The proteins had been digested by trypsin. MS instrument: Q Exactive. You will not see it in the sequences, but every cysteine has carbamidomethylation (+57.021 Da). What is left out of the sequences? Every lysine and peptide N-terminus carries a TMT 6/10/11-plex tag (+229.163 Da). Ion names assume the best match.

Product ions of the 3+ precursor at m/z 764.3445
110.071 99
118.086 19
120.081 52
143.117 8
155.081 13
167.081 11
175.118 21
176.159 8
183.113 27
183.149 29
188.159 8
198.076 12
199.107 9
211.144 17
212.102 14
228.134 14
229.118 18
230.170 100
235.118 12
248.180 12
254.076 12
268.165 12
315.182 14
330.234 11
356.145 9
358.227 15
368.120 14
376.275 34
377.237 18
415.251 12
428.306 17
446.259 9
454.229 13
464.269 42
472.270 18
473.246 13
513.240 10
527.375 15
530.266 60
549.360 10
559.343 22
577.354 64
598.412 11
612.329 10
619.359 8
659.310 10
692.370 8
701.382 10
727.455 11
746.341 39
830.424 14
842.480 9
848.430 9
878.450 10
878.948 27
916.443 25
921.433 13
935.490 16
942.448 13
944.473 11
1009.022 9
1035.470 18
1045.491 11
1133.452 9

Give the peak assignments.
175.12 [y1 +R] | 473.25 [y4 +PSN] | 530.27 [y5 +G] | 659.31 [y6 +E] | 746.34 [y7 +S] | 916.44 [y9 +GI] | 1045.49 [y10 +E] | 377.24 [b1 +F] | 464.27 [b2 +S] | 577.35 [b3 +L] | 1133.45 [b7] | 513.24 [y5-NH3] | 446.26 [b2-H2O] | 559.34 [b3-H2O] | 921.43 [b6-H3PO4] | 1035.47 [b7-H3PO4] | 549.36 [a3] | 120.08 [immonium F] | 230.17 [intact tag]

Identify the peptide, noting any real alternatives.
FSLCS[+79.9663]DNLEGISEGPSNR (99%)

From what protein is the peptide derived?
GTPase-activating protein and VPS9 domain-containing protein 1 (GAPVD1, Q14C86), residues 565 to 582.

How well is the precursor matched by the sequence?
The calculated m/z comes out at 764.3453, for an error of -1.0 ppm.